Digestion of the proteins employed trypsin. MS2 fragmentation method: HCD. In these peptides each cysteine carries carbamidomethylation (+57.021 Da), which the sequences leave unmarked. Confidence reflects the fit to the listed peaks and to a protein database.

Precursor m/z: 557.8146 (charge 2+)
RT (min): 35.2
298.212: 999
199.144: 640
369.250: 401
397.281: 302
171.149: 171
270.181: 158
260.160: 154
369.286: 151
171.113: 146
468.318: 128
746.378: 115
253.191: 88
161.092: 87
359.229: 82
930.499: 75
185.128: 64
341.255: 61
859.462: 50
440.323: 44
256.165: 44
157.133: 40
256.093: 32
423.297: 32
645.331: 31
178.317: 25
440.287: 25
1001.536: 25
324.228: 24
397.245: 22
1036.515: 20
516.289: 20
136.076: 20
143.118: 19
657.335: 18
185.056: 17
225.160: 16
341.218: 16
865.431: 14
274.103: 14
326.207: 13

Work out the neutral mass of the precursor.
1113.615 Da, where the mass equals 2 times (m/z − 1.00728).

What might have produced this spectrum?
LAALTEQNVR
How sure: 99%

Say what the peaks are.
- a2+, 157.133
- b2+, 185.128
- b3+, 256.165
- a4+, 341.255
- b4+, 369.250
- y4+, 516.289
- y5+, 645.331
- y6+, 746.378
- y7+, 859.462
- y8+, 930.499
- y9+, 1001.536

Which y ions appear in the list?
y4, y5, y6, y7, y8 and y9.

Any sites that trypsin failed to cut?
The peptide contains none.

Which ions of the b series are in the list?
b2, b3 and b4.

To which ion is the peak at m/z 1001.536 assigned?
m/z 1001.536 is labelled y9+, which refers to the last 9 residues (AALTEQNVR), charge 1+.